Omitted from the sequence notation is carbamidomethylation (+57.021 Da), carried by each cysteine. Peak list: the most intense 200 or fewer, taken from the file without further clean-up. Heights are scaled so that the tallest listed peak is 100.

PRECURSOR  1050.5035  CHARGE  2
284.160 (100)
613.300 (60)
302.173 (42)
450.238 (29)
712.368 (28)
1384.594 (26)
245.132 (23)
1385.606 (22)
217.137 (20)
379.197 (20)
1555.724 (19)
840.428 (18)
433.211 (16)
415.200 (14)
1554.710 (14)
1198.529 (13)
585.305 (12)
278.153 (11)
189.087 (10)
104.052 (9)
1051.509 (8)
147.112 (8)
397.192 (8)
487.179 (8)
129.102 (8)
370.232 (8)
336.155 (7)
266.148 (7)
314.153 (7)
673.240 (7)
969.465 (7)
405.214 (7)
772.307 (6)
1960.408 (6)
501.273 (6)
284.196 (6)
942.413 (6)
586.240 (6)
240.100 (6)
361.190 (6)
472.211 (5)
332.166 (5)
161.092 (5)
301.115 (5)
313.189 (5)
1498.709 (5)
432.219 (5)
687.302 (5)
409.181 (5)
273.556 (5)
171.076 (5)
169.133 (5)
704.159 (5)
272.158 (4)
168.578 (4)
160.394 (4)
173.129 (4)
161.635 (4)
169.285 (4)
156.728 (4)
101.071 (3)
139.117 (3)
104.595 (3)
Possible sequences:
1. TSIMLGLGENDEQVYATMK (99%)
PTMs: none
Molecular formula: C89H146N22O32S2
Theoretical neutral mass: 2098.9915 Da
Matched intensity: 79%
Cleavages seen: 14 of 18
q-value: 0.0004
Annotated peaks: 101.071 -> immonium Q | 104.052 -> immonium M | 129.102 -> y1-H2O | 147.112 -> y1 | 161.092 -> a2 | 171.076 -> b2-H2O | 189.087 -> b2 | 217.137 -> internal-IM-CO | 245.132 -> internal-IM | 278.153 -> y2 | 284.160 -> b3-H2O | 284.196 -> internal-LGL | 301.115 -> internal-GEN | 302.173 -> b3 | 314.153 -> internal-SIM-H2O | 332.166 -> internal-SIM | 336.155 -> internal-YAT | 361.190 -> y3-H2O | 379.197 -> y3 | 405.214 -> a4 | 415.200 -> b4-H2O | 433.211 -> b4 | 450.238 -> y4 | 487.179 -> internal-NDEQ | 585.305 -> b6-H2O | 613.300 -> y5 | 712.368 -> y6 | 840.428 -> y7 | 969.465 -> y8 | 1198.529 -> y10 | 1384.594 -> y12 | 1385.606 -> y12 M+1 | 1554.710 -> y14 | 1555.724 -> y14 M+1

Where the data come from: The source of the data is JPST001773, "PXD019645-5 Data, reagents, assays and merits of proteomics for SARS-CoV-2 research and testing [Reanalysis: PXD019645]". Digested with trypsin. Measurements were performed with Orbitrap Fusion Lumos as the instrument.